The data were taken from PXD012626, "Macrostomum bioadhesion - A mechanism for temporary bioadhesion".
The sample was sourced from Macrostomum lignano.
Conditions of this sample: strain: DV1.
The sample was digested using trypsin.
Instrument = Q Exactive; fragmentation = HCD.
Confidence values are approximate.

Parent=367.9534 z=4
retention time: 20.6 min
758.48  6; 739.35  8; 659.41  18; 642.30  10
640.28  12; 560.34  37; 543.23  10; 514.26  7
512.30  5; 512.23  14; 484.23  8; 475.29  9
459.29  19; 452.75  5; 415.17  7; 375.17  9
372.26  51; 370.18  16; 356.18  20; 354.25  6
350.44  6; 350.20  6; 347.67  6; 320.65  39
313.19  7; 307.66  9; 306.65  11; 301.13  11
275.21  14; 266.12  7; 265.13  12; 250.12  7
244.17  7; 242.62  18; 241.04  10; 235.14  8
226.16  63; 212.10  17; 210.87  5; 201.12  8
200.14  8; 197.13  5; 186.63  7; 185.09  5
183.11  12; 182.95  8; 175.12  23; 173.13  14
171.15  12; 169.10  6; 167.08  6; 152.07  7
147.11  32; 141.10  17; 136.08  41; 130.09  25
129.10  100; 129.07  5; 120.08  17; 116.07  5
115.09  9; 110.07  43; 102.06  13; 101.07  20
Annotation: 147.11 (y1), 275.21 (y2), 372.26 (y3), 186.63 (y3^2), 459.29 (y4), 560.34 (y5), 659.41 (y6), 758.48 (y7), 512.30 (y9^2), 350.20 (y12^4), 169.10 (b2), 129.10 (y1-18), 130.09 (y1-17), 354.25 (y3-18), 265.13 (b3-18), 141.10 (a2), 313.19 (SPK internal), 375.17 (PNY internal), 415.17 (NYH internal), 512.23 (PNYH internal), 543.23 (NYHQ internal), 640.28 (PNYHQ internal), 739.35 (PNYHQV internal), 101.07 (imm. Q), 110.07 (imm. H), 136.08 (imm. Y), 350.44 (y12^4+i)
Putative peptide: APNYHQVVTSPKK
Reliability: confident
Calculated monoisotopic mass: 1467.7834 Da | Precursor error: +0.7 ppm | Intensity explained: 54% | Bond coverage: 10 of 12 | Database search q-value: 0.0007 | Order not fixed by the main ion series: N3-Y4, H5-Q6